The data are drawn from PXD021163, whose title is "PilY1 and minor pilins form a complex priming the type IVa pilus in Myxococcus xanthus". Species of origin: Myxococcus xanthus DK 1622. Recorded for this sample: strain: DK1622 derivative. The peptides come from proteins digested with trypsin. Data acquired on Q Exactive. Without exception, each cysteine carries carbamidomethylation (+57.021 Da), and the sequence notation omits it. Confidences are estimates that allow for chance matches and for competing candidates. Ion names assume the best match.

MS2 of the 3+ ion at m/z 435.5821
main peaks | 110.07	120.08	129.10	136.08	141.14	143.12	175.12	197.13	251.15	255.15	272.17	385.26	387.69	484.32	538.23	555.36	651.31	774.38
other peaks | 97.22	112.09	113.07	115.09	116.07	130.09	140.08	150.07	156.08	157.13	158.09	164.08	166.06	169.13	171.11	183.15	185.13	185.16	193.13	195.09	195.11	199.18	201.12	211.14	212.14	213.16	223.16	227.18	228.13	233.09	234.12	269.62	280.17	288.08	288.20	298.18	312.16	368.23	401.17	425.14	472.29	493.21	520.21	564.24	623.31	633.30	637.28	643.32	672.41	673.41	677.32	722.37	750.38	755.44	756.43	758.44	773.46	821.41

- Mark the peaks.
  175.12 [y1] | 272.17 [y2] | 385.26 [y3] | 193.13 [y3(2+)] | 484.32 [y4] | 555.36 [y5] | 251.15 [b2] | 538.23 [b5] | 269.62 [b5(2+)] | 651.31 [b6] | 750.38 [b7] | 821.41 [b8] | 158.09 [y1-NH3] | 255.15 [y2-NH3] | 368.23 [y3-NH3] | 520.21 [b5-H2O] | 633.30 [b6-H2O] | 223.16 [a2] | 623.31 [a6] | 143.12 [internal VA-CO] | 171.11 [internal VA] | 183.15 [internal LP-CO] | 185.16 [internal LV-CO] | 211.14 [internal LP] | 213.16 [internal LV] | 288.08 [internal N[+0.9840]GD] | 401.17 [internal N[+0.9840]GDL] | 425.14 [internal HN[+0.9840]GD] | 110.07 [immonium H] | 112.09 [immonium R-NH3]

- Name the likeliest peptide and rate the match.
  1) LHN[+0.9840]GDLVAVLPR 95%

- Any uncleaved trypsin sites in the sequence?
  No.

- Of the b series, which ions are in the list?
  b2, b5, b6, b7 and b8.

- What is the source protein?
  DNA helicase (MXAN_5972, Q1CZR6), residues 77 to 88.

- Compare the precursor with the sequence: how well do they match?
  Since the calculated m/z is 435.5822, the error works out to -0.3 ppm.